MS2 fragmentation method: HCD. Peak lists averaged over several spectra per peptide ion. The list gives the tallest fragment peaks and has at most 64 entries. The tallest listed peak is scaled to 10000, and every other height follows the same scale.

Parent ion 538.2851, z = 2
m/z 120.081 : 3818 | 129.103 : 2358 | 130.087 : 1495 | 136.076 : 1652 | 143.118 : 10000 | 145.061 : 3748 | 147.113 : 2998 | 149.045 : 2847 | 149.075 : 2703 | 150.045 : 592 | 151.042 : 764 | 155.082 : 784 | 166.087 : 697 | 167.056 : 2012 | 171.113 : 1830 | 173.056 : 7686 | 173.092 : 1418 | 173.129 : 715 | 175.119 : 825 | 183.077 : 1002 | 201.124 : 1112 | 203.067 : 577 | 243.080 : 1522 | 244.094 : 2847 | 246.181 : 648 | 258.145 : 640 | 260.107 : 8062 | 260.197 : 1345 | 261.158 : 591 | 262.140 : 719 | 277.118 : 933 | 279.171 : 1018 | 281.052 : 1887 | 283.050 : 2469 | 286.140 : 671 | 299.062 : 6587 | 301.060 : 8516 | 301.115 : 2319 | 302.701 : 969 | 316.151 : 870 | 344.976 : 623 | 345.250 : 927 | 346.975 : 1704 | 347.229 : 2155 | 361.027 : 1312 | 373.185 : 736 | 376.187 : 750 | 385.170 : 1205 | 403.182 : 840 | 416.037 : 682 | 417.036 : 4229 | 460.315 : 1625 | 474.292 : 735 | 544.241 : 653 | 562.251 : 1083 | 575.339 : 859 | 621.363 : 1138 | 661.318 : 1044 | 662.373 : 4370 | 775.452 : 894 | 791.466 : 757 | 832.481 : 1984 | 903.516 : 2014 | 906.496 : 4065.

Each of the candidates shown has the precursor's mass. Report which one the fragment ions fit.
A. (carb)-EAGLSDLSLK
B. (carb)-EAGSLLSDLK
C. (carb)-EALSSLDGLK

Candidate A, (carb)-EAGLSDLSLK. Number of matched b and y ions: 12 for A, 9 for B and 6 for C.

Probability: 0.99
Peaks accounted for: 147.113: y1, 260.197: y2, 347.229: y3, 460.315: y4, 575.339: y5, 662.373: y6, 775.452: y7, 832.481: y8, 903.516: y9, 173.056: b1, 244.094: b2, 301.115: b3, 129.103: y1-H2O, 130.087: y1-NH3, 279.171: y5-H2O++, 145.061: a1, 258.145: int GLS, 316.151: int LSD, 403.182: int SDLS